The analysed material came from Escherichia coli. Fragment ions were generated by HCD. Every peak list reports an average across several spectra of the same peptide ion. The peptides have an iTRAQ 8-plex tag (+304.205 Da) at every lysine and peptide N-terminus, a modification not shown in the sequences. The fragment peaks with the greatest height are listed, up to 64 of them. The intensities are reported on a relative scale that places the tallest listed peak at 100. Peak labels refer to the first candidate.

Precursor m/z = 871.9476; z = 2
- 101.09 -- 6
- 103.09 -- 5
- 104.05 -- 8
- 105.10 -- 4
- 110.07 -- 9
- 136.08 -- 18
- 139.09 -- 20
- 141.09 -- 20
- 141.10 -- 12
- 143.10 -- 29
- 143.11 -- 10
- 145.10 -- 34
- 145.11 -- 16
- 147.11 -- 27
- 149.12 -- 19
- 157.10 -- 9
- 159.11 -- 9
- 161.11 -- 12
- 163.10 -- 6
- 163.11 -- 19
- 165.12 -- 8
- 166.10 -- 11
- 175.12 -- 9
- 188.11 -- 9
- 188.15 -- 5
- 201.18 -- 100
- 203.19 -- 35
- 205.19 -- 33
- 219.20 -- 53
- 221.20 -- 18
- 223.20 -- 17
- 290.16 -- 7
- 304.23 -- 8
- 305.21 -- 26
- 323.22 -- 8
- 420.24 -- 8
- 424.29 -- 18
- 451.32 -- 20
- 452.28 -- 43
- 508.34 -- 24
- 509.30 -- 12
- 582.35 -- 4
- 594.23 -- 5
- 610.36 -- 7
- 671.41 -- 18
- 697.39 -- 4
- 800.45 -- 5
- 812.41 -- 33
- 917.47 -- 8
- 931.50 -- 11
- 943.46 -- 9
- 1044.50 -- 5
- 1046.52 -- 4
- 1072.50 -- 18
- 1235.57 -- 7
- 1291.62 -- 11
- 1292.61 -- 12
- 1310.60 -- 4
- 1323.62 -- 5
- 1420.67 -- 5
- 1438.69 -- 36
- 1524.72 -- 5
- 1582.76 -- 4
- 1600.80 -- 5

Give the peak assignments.
b1 452.28
b5 812.41
intact tag 305.21
y2 508.34
y1 451.32
y3 671.41
a1 424.29
b7 1072.50
immonium Y 136.08
b2 509.30
y9 isotope 1292.61
y5 931.50
y9 1291.62
b6 943.46
immonium M 104.05
b8 1235.57
b3 610.36
y4 800.45
a7 1044.50
b4 697.39
y6 1046.52
a3 582.35

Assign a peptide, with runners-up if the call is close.
FGTSDMEYGK [secure]

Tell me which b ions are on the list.
b1, b2, b3, b4, b5, b6, b7 and b8.

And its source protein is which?
Phosphopentomutase (deoB, P0A6K6), residues 395 to 404.

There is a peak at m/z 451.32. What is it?
That peak, m/z 451.32, is y1: the last residue (K), charge 1+.

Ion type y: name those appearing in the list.
y1, y2, y3, y4, y5, y6 and y9.